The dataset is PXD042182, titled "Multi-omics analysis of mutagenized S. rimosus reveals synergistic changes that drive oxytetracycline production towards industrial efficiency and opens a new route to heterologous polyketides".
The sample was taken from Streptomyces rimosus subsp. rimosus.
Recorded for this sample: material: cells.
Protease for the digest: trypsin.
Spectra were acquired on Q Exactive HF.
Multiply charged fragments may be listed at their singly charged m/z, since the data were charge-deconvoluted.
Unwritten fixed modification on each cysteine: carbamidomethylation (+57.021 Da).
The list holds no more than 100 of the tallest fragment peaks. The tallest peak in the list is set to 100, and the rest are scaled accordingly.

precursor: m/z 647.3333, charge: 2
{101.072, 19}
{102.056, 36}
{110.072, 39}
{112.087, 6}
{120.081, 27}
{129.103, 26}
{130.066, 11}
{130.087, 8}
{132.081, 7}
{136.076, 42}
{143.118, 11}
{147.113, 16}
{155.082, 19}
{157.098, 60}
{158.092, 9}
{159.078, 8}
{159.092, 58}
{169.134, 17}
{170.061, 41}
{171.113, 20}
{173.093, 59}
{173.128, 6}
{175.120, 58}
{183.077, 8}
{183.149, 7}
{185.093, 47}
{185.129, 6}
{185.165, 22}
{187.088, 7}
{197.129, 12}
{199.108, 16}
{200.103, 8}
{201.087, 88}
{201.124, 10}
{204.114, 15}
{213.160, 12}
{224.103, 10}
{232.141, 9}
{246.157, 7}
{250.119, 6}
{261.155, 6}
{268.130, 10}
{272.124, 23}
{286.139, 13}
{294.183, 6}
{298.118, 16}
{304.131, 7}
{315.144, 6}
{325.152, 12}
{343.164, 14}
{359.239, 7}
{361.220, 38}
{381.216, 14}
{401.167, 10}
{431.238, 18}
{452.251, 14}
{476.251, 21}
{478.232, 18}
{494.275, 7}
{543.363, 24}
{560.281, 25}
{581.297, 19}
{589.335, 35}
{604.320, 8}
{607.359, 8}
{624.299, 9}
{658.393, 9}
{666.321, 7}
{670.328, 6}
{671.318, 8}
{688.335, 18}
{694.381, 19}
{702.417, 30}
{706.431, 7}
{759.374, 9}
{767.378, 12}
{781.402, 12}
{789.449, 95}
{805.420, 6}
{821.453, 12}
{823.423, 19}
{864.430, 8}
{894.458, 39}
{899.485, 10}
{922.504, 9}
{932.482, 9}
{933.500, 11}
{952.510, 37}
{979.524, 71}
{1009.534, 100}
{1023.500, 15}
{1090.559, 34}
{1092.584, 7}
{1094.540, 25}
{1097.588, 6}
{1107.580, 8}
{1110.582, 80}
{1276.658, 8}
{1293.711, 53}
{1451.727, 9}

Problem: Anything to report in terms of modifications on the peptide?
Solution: No modification to report.

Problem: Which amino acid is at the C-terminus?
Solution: R = arginine.

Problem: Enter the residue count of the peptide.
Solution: Residue count: 11.

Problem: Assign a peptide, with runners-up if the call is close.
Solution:
#1 WQGTYDAIIAR, probability 0.99

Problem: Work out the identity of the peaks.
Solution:
101.072 immonium Q
112.087 immonium R-NH3
136.076 immonium Y
158.092 y1-NH3
159.092 immonium W
175.120 y1
246.157 y2
298.118 b2-NH3
315.144 b2
359.239 y3
543.363 y5
658.393 y6
821.453 y7
922.504 y8
979.524 y9
1090.559 y10-NH3
1107.580 y10